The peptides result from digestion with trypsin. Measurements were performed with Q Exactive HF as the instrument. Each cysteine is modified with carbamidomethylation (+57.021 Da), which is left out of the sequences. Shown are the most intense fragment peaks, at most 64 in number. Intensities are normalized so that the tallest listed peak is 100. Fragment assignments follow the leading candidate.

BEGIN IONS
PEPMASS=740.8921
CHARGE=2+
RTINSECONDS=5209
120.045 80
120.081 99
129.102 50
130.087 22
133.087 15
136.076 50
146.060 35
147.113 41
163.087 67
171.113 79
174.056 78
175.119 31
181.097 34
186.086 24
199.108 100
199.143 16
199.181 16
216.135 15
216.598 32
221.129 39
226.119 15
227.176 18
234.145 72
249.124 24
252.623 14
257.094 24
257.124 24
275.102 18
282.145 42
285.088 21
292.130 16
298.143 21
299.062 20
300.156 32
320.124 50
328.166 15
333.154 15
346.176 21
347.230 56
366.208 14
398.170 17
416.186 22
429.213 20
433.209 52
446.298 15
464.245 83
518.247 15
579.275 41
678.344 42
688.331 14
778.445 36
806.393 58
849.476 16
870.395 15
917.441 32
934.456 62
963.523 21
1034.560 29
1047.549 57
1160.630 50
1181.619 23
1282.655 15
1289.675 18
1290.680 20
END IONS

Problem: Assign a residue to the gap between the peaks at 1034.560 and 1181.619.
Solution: Observed difference: 147.059. Matching residue: phenylalanine (F). Residue mass: 147.068.

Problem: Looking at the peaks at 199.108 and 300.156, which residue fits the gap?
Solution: The two peaks differ by 101.048; this matches threonine (T), residue mass 101.048.

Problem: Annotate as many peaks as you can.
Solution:
147.113 → y1 +K
234.145 → y2 +S
347.230 → y3 +L
446.298 → y4 +V
778.445 → y7 +GQF
849.476 → y8 +A
963.523 → y9 +N
1034.560 → y10 +A
1181.619 → y11 +F
199.108 → b2 +TP
300.156 → b3 +T
129.102 → y1-H2O
130.087 → y1-NH3
216.135 → y2-H2O
181.097 → b2-H2O
282.145 → b3-H2O
429.213 → b4-H2O
171.113 → a2
257.124 → int(ANA)
328.166 → int(PTF-H2O)
333.154 → int(FAN)
346.176 → int(PTF)
120.081 → immonium F

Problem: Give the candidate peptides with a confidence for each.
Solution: {"TPTFANAGQFVLSK": "99%"}